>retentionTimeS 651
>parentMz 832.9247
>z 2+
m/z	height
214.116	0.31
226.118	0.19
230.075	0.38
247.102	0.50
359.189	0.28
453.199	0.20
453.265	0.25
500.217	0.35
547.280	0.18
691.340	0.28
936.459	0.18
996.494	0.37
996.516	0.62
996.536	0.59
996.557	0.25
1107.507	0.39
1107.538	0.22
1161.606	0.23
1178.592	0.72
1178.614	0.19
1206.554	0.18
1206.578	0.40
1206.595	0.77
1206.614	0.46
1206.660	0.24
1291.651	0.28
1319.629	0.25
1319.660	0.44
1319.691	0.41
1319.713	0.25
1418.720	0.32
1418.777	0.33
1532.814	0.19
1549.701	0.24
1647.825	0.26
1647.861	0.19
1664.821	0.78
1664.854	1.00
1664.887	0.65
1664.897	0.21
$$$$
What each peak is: 247.102 y2; 1107.507 b11; 1206.578 b12; 1319.660 b13; 1418.720 b14; 230.075 y2-17; 1664.821 parent
Best hit: [+42.0106]-ALNKNHSEGGGVIVNN - favoured; or ALNK[+42.0106]NHSEGGGVIVNN - outside chance
Source protein: WW domain-binding protein 2 (WBP2, Q969T9)
Taxon: Homo sapiens
Precursor neutral mass: 1663.835 Da

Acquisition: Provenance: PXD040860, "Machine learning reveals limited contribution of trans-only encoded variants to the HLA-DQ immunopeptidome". Origin (species): Homo sapiens. Recorded for this sample: run type: fraction series; strain: IHW09090; material: HLA-homozygous B lymphoblastoid cells; medium: RPMI with 15% fetal bovine serum and sodium pyruvate; extract: HLA-DQ-bound peptides (SPVL3 antibody affinity eluate); fraction: RP-HPLC fraction 17. The peptides went into the measurement without being digested by a protease. Instrument used: TripleTOF 5600.